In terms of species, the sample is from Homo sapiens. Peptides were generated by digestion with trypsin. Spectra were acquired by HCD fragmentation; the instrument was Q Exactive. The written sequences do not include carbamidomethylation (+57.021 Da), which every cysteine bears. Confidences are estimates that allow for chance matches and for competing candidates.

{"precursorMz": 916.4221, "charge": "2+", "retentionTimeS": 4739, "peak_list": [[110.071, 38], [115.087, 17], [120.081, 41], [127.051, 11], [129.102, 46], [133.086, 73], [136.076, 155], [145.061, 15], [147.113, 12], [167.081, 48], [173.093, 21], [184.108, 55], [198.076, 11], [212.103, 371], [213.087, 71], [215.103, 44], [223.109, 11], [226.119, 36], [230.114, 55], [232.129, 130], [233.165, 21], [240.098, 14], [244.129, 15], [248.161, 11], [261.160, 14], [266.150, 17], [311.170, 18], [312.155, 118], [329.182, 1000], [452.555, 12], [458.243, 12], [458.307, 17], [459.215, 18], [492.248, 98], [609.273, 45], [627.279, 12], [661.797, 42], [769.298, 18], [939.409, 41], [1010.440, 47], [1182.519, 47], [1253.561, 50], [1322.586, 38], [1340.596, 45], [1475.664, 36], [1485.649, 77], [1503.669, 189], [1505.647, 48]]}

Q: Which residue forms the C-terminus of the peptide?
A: Residue: valine (V).

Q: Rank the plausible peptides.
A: {"DKNNHCGIATAASYPNV": 0.99}

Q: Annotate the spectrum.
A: y2 (232.129) | y3 (329.182) | y4 (492.248) | b2 (244.129) | b5 (609.273) | b6 (769.298) | b8 (939.409) | b9 (1010.440) | b11 (1182.519) | b12 (1253.561) | b12^2 (627.279) | b13 (1340.596) | b14 (1503.669) | y2-NH3 (215.103) | y3-H2O (311.170) | y3-NH3 (312.155) | b2-H2O (226.119) | b13-H2O (1322.586) | b13-H2O^2 (661.797) | b14-H2O (1485.649) | a14 (1475.664) | int(AT) (173.093) | int(PN-CO) (184.108) | int(PN) (212.103) | int(AAS) (230.114) | imm. H (110.071) | imm. Y (136.076)

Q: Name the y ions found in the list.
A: y2, y3 and y4.

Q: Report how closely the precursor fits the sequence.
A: The m/z calculates to 916.4232, so the error is -1.2 ppm.

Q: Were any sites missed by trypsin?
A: 1 altogether: after K2.